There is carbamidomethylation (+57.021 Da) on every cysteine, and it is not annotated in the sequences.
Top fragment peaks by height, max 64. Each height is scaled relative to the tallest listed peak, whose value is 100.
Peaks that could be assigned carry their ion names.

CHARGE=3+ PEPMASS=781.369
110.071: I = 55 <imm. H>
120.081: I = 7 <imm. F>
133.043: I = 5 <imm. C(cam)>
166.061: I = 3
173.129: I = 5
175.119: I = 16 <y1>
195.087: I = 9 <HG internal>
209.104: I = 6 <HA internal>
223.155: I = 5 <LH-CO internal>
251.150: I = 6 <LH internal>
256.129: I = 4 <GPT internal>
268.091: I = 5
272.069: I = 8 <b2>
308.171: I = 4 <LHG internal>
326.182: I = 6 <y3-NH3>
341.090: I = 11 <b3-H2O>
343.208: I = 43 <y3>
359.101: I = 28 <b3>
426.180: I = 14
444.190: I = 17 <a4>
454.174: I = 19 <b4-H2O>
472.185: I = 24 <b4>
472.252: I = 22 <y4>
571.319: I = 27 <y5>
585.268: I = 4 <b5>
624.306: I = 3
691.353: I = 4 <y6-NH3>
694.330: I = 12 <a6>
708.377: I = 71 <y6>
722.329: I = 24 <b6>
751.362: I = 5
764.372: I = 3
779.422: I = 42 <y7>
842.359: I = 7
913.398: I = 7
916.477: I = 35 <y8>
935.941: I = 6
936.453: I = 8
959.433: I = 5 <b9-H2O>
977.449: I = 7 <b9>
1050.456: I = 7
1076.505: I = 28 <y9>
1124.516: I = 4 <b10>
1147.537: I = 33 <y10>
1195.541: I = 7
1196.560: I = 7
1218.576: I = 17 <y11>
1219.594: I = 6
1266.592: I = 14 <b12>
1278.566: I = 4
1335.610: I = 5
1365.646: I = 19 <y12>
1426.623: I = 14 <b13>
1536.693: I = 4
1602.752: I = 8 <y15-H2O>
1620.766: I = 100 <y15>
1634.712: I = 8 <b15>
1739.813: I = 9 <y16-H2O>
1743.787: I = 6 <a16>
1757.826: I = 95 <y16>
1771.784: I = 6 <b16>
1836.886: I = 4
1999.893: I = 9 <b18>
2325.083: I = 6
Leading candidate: [-17.0265]-QCSILHGPTFAACHAHVEPAR, 0.99
Mods: cyclisation to pyroglutamate on the N-terminus; Monoisotopic mass: 2341.0844 Da; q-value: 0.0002; Precursor neutral mass: 2341.085 Da

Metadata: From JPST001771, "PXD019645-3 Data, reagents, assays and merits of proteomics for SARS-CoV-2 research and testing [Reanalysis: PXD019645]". Conditions of this sample: material: cells. Proteins were subjected to digestion with trypsin. Instrument for these spectra: Orbitrap Fusion Lumos.